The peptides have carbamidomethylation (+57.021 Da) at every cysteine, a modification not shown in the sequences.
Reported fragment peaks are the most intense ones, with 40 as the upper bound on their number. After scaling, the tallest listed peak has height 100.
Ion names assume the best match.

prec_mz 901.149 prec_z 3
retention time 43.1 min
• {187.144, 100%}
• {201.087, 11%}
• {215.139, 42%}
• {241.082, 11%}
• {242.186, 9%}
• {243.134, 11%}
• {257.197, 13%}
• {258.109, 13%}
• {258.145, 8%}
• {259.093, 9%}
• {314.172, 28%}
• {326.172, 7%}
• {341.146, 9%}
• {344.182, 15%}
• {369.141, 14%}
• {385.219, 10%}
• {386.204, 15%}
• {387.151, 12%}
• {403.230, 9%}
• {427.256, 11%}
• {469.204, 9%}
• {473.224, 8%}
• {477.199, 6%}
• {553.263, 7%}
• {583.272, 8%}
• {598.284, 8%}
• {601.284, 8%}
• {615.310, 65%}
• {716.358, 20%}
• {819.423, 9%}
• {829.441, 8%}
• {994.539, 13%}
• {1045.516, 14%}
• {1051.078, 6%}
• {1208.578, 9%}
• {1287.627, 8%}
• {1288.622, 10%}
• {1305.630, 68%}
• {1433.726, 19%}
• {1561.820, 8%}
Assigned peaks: y3 = 403.230, y5 = 615.310, y6 = 716.358, y7 = 829.441, y9 = 1045.516, y10 = 1208.578, y11 = 1305.630, y12 = 1433.726, y13 = 1561.820, y17^2 = 994.539, y18^2 = 1051.078, b2 = 215.139, b3 = 344.182, b4 = 473.224, b5 = 601.284, y2-NH3 = 258.145, y3-H2O = 385.219, y3-NH3 = 386.204, y5-NH3 = 598.284, y11-H2O = 1287.627, b3-H2O = 326.172, b5-H2O = 583.272, a2 = 187.144, int AE = 201.087, int EE-H2O = 241.082, int LK = 242.186, int LE = 243.134, int KK = 257.197, int EQ = 258.109, int EE = 259.093, int IAE = 314.172, int PDQ = 341.146, int EEQ-H2O = 369.141, int EEQ = 387.151, int IAEL = 427.256, int PDQQ = 469.204, int PYSE = 477.199, y11-H2O M+1 = 1288.622
Peptide call: TLEEQIAELLKKPYSELTPDQQK
Confidence: 0.99
Also possible: -
Mods: none; Monoisotopic mass: 2700.4222 Da; Backbone bonds with an ion: 14 of 22; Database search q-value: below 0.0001; Observed mass: 2700.425 Da; Residues the ladder does not order: T1-L2, A7-L10, S15-E16, P19-D20, Q21-K23

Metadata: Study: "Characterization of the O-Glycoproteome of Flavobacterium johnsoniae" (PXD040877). The sample was sourced from Flavobacterium johnsoniae UW101. Sample conditions: strain: UW101; extract: SDS-PAGE gel bands, trypsin digest. Digest: trypsin. Instrument used: Orbitrap Fusion Lumos.